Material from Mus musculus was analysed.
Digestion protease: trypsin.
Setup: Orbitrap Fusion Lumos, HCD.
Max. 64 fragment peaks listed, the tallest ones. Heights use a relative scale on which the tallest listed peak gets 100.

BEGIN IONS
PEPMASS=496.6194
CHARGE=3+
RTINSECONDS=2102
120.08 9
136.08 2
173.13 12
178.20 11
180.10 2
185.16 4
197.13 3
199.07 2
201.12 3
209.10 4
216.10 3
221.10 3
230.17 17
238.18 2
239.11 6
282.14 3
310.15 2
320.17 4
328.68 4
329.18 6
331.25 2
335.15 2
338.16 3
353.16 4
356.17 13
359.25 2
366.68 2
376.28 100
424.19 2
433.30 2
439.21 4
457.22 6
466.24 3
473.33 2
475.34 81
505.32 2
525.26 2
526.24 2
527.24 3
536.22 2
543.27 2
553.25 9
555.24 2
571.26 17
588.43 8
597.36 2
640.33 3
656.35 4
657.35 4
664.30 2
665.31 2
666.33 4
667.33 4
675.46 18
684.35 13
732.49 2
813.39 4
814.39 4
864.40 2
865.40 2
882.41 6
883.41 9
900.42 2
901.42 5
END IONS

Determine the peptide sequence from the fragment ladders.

The precursor, m/z 496.6194 with charge state 3+, has neutral mass 1486.836 Da.

From the C-terminus, the y series, with water plus one proton (19.018) as its origin:
y1 376.28: +357.26 = K(+229.16)
y2 475.34: +99.06 = V
y3 588.43: +113.09 = L/I
y4 675.46: +87.03 = S
From the final y ion to the whole peptide (MH+): 812.38 = unidentified residues

b-ion series, N-terminus onward, starting at 1.007 (a proton):
b ion 356.17: +355.16 = unidentified residues
b ion 457.22: +101.05 = T
b ion 571.26: +114.04 = N
b ion 684.35: +113.09 = L/I
b ion 813.39: +129.04 = E
b ion 900.42: +87.03 = S
What remains between the final b ion and the whole peptide (MH+, less water)? 569.41 = unidentified residues

Reading, N- to C-terminus: <gap 355.16>TNLESLVK[+229.1629] (unresolved stretches are given as masses). L stands for leucine or isoleucine, which have the same mass.

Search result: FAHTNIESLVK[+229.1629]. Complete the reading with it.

355.16: FAH, 355.164 by calculation
Total: 1486.835 Da calculated, 1486.836 Da from the precursor.

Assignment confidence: near certain
Ion assignments: imm. F 120.08, SL-CO internal 173.13, SL internal 201.12, AH internal 209.10, TN internal 216.10, HT-H2O internal 221.10, tag ion 230.17, y2²⁺ 238.18, HT internal 239.11, AHT internal 310.15, TNI internal 329.18, HTN-H2O internal 335.15, b3-H2O 338.16, HTN internal 353.16, b3 356.17, y1-NH3 359.25, y1 376.28, AHTN internal 424.19, b4-H2O 439.21, b4 457.22, HTNI internal 466.24, y2 475.34, a5 543.27, b5-H2O 553.25, b5 571.26, y3 588.43, a6 656.35, b6-H2O 666.33, y4 675.46, b6 684.35, b7 813.39, b8-H2O 882.41, b8 900.42